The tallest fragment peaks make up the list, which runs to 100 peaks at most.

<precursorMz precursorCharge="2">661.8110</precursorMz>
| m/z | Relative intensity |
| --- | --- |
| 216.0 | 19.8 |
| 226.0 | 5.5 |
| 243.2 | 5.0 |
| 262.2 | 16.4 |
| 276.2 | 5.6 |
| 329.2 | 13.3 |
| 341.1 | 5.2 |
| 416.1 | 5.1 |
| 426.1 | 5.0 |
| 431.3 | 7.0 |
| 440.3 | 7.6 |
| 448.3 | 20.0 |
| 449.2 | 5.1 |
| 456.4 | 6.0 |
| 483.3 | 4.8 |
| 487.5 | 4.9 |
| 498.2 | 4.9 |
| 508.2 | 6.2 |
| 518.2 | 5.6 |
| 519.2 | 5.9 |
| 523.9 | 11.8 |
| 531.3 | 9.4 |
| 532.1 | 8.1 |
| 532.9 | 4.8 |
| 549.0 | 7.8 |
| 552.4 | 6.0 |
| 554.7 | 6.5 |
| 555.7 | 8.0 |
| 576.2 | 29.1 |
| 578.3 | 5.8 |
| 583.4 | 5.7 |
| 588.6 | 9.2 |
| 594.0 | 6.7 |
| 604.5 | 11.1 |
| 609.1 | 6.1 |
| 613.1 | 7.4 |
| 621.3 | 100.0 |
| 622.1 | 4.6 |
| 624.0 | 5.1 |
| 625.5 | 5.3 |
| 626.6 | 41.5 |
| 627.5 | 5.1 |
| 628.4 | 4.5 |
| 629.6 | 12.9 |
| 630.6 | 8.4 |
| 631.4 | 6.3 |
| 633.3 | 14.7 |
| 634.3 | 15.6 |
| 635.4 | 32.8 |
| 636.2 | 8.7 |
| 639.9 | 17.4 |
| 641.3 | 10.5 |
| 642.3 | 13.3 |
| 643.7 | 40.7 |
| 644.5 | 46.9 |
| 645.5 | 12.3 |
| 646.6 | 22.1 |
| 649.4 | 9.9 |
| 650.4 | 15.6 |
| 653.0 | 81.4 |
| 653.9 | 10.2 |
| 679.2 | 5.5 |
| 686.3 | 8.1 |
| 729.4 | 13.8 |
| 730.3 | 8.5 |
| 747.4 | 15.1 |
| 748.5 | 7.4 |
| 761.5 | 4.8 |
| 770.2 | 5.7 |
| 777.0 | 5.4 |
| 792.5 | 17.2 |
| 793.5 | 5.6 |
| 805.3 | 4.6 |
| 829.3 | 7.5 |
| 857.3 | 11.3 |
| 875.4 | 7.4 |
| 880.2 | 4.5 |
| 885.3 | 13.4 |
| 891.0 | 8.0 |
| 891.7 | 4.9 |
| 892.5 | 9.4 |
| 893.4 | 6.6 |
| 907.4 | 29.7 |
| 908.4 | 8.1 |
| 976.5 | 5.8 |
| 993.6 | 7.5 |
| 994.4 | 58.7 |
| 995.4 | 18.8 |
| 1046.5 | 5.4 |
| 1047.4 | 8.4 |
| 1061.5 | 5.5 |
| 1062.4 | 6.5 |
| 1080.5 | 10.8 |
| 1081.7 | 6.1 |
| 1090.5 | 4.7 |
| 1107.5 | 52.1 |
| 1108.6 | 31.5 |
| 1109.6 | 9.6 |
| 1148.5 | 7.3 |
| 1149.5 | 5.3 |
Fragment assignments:
216.0  b2
262.2  y2
329.2  b3
431.3  y3-NH3
448.3  y3
449.2  y3 isotope
519.2  y4
531.3  b5
576.2  y5
642.3  b6-H2O
653.0  precursor-H2O^2
729.4  b7-H2O
747.4  b7
748.5  b7 isotope
792.5  y7
793.5  y7 isotope
875.4  b9
907.4  y8
908.4  y8 isotope
976.5  y9-H2O
994.4  y9
995.4  y9 isotope
1061.5  b10
1090.5  y10-NH3
1107.5  y10
1108.6  y10 isotope
1148.5  b11
1149.5  b11 isotope
Leading candidate: SQLSDESGAWSR
Est. probability: 99%
Alternative assignments: none in contention
Modified residues: none | Chemical formula: C54H83N17O22 | Calculated monoisotopic mass: 1321.5899 Da | Precursor error: +13.3 ppm | Backbone bonds with an ion: 9 of 11 | Residues whose order the peaks leave open: S1-Q2, E6-S7

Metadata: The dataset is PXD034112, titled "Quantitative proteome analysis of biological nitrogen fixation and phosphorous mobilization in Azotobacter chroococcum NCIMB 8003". The digesting enzyme was trypsin. Acquired on Orbitrap Fusion with CID. Fragment tolerance: 0.5 m/z.